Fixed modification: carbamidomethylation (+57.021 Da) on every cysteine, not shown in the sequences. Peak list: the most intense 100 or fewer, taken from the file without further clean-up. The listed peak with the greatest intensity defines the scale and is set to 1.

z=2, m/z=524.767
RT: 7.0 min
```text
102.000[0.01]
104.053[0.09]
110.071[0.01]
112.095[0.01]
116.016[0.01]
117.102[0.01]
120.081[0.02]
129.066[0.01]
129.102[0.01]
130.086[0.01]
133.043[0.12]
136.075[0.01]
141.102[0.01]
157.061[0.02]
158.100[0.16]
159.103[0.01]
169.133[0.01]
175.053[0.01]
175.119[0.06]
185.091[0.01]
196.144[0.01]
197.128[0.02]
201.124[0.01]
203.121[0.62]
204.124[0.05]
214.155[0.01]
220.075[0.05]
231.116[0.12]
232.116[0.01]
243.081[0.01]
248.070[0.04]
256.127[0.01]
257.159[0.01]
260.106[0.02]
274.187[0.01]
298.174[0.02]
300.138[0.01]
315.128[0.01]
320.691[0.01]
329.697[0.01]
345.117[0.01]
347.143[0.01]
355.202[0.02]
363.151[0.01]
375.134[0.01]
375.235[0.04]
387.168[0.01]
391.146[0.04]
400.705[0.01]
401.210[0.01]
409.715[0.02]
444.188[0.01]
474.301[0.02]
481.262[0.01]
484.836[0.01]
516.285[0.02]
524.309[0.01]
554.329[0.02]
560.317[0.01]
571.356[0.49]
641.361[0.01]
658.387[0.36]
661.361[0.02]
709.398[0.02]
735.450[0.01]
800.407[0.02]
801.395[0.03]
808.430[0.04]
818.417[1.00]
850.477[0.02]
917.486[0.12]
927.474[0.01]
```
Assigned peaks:
y1 +R	175.119
y2 +V	274.187
y3 +T	375.235
y4 +V	474.301
y5 +P	571.356
y6 +S	658.387
y6^2	329.697
y7 +C	818.417
y7^2	409.715
y8 +V	917.486
b2 +MV	231.116
b3 +C	391.146
y2-NH3	257.159
y5-NH3	554.329
y6-NH3	641.361
y6-H2O^2	320.691
y7-H2O	800.407
y7-NH3	801.395
y7-H2O^2	400.705
a2	203.121
a3	363.151
PV-CO internal	169.133
SP internal	185.091
PV internal	197.128
VT internal	201.124
CS-CO internal	220.075
CS internal	248.070
VC internal	260.106
PVT internal	298.174
VCSP internal	444.188
imm M	104.053
imm C(cam)	133.043
a2 isotope	204.124
Putative IDs:
#1 MVCSPVTVR (confidence 99%)
Mods: only the fixed ones | Chemical formula: C43H77N13O13S2 | Share of listed intensity explained: 86% | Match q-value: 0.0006 | Stretches of unproven order: none

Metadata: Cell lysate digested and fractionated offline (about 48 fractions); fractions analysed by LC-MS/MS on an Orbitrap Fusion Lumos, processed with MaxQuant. Digestion of the proteins employed trypsin. Analysis was carried out on Orbitrap Fusion Lumos.